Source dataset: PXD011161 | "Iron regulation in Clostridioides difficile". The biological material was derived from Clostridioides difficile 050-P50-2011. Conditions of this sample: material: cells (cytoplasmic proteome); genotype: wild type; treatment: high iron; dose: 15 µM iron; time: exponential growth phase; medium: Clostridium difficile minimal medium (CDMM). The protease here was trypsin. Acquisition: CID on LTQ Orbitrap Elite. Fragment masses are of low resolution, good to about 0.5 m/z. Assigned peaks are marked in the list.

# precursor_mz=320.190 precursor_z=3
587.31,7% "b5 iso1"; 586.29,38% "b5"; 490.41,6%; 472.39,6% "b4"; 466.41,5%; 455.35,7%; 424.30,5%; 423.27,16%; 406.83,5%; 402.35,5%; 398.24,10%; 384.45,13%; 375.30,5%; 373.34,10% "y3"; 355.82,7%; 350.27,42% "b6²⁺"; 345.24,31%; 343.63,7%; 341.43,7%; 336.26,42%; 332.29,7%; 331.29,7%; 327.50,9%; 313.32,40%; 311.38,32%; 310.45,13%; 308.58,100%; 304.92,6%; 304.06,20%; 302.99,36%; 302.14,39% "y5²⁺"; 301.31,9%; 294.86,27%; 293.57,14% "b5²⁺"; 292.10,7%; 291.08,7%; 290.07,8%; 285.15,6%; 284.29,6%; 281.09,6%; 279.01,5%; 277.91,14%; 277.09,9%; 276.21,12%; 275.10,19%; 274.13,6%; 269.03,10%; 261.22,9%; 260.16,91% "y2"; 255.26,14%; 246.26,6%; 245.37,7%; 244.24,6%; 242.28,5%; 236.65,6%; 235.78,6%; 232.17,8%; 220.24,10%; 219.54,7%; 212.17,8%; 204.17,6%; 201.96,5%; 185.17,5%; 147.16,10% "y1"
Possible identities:
#1 KEVDNIIK (95%)
Mods: none
Formula: C42H75N11O14
Intensity explained: 27%
Backbone bonds with an ion: 5 of 7
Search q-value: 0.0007